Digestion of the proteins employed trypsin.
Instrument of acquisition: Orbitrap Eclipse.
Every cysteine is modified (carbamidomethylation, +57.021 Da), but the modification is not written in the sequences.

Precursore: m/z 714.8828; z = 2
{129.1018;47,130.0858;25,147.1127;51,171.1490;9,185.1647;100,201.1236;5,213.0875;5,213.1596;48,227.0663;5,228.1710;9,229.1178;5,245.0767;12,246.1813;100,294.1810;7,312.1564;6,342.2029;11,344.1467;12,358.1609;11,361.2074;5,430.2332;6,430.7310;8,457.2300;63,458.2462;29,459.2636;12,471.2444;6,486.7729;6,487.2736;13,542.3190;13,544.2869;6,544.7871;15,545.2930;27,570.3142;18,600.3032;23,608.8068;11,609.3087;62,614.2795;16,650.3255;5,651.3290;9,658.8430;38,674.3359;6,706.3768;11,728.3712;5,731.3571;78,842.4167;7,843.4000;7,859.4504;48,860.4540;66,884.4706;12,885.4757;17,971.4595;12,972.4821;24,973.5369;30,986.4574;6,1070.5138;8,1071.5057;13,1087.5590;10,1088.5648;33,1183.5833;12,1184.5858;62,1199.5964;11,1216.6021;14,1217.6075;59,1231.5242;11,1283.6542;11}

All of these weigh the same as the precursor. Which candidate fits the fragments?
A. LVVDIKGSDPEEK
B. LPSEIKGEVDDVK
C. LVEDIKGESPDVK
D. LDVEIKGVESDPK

Select C (LVEDIKGESPDVK). Tally of matched b and y ions: 4 for A, 4 for B, 19 for C and 9 for D.

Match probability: 0.99
Annotated peaks: y1 (147.11) | y2 (246.18) | y3 (361.21) | y5 (545.29) | y6 (674.34) | y7 (731.36) | y8 (859.45) | y8(2+) (430.23) | y9(2+) (486.77) | y10 (1087.56) | y10(2+) (544.29) | y11 (1216.60) | y11(2+) (608.81) | b2 (213.16) | b3 (342.20) | b4 (457.23) | b5 (570.31) | b8 (884.47) | b11 (1183.58) | y1-18 (129.10) | y1-17 (130.09) | y2-18 (228.17) | a2 (185.16) | a5 (542.32) | VE-28 internal (201.12) | PD internal (213.09) | ED-18 internal (227.07) | VE internal (229.12) | ED internal (245.08) | PDV internal (312.16) | VED internal (344.15) | EDI internal (358.16)